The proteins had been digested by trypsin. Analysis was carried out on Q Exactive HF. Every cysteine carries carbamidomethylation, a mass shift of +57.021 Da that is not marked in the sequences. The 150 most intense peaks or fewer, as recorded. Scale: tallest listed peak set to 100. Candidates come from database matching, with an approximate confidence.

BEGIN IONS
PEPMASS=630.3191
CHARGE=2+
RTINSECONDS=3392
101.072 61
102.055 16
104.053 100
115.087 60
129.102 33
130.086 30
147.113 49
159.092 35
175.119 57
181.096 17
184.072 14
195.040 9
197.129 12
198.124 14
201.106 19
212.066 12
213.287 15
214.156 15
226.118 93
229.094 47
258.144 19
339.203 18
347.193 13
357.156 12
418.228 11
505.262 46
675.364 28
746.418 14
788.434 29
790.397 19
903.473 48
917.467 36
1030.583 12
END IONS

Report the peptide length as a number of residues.
The peptide has 12 residues.

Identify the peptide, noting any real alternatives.
MPQLDGISAAEK
Confidence: 99%

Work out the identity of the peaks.
y1 = 147.113 | y3 = 347.193 | y4 = 418.228 | y5 = 505.262 | y7 = 675.364 | y8 = 790.397 | y9 = 903.473 | b3 = 357.156 | y1-H2O = 129.102 | y1-NH3 = 130.086 | y2-H2O = 258.144 | a2 = 201.106 | int PQL = 339.203 | immonium Q = 101.072 | immonium E = 102.055 | immonium M = 104.053